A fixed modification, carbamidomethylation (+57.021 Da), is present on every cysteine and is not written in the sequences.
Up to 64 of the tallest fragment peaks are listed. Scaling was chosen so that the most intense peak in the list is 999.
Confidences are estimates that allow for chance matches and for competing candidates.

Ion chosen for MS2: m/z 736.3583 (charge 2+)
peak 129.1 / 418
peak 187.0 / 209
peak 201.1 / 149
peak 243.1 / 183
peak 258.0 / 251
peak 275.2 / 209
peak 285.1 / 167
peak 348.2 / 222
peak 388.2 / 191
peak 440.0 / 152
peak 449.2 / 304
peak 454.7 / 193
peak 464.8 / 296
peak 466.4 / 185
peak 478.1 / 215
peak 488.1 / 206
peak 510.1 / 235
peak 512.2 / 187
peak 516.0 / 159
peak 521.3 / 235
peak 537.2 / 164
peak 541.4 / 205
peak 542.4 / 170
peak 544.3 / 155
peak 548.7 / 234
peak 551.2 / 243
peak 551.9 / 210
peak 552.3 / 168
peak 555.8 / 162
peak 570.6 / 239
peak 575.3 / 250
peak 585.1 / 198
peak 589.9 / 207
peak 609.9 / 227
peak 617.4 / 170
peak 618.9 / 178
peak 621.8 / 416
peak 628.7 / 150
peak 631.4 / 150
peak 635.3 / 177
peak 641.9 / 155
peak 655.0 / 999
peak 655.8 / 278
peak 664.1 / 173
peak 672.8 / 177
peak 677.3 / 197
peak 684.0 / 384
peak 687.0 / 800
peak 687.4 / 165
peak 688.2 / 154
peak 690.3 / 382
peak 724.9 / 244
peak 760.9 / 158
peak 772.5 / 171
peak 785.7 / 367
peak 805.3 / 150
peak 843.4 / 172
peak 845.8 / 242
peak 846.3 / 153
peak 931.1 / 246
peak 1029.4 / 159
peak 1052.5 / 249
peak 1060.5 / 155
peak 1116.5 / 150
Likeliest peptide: AGNLSEM(+15.99)TTYLQK
Assignment confidence: 0.90
Chemical formula: C62H102N16O23S
Matched intensity: 13%
Cleavages seen: 7 of 12
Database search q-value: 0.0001
Protein match: Glycosyl transferase, family 2 (Tery_4771, Q10VK0)
Observed mass: 1470.702 Da
Explained peaks:
b2	129.1
b3	243.1
y2-NH3	258.0
y2	275.2
y3	388.2
y4	551.2
y5-NH3	635.3
y8	1029.4
y9	1116.5

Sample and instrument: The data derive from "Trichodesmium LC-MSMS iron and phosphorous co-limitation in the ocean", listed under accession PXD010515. The sample is from Trichodesmium erythraeum IMS101. Sample details: strain: IMS101. Digested with trypsin. Mass spectrometer used: Orbitrap Fusion. MS2 resolution: low (0.5 m/z tolerance).